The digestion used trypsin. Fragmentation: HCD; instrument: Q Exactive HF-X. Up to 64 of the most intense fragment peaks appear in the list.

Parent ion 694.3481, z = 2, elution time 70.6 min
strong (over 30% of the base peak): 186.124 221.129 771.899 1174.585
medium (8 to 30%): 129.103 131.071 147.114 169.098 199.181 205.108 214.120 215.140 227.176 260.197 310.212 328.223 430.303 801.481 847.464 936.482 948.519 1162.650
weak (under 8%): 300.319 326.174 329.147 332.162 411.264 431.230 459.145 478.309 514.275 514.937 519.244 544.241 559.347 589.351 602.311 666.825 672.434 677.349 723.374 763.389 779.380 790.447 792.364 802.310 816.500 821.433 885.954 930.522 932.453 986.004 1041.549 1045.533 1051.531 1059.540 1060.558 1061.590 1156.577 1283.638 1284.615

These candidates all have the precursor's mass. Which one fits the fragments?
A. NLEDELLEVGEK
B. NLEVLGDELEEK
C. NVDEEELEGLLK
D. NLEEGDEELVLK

Pick C, NVDEEELEGLLK. The number of matched b and y ions is 1 for A, 2 for B, 10 for C and 2 for D.

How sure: 99%
Interpreted peaks:
m/z 129.103: y1-H2O+
m/z 147.114: y1+
m/z 186.124: a2+
m/z 214.120: b2+
m/z 260.197: y2+
m/z 329.147: b3+
m/z 430.303: y4+
m/z 559.347: y5+
m/z 672.434: y6+
m/z 801.481: y7+
m/z 930.522: y8+
m/z 1041.549: y9-H2O+
m/z 1156.577: y10-H2O+
m/z 1174.585: y10+